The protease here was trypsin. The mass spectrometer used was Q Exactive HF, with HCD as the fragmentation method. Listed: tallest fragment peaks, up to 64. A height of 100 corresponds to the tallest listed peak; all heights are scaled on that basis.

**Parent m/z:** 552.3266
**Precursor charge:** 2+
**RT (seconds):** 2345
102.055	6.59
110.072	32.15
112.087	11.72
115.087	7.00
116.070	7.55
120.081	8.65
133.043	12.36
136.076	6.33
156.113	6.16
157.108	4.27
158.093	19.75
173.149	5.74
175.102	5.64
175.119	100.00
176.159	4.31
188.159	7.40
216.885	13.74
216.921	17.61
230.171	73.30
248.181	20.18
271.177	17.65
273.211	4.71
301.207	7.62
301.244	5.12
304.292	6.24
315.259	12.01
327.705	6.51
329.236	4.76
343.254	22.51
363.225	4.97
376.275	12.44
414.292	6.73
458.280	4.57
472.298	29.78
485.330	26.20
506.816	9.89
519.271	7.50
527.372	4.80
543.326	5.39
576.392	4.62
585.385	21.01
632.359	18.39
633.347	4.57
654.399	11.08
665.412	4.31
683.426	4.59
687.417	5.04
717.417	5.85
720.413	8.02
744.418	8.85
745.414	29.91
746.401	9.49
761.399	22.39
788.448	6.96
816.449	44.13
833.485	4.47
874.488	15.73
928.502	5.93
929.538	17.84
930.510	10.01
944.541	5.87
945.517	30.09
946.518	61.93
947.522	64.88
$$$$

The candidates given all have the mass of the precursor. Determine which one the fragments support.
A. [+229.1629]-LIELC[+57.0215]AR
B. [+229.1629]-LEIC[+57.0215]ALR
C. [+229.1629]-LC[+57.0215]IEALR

Option B.

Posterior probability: 90%
Other candidates: [+229.1629]-LELC[+57.0215]ALR (10%)
Identified fragments, assuming the first: immonium E (102.055) | immonium R-NH3 (112.087) | immonium C(cam) (133.043) | y1-H2O (157.108) | y1-NH3 (158.093) | y1 (175.119) | tag ion (230.171) | y2-NH3 (271.177) | a1 (315.259) | b1 (343.254) | b2 (472.298) | y4 (519.271) | precursor-H2O++ (543.326) | b3 (585.385) | y5 (632.359) | a4 (717.417) | b4 (745.414) | y6 (761.399) | b5 (816.449) | b6 (929.538)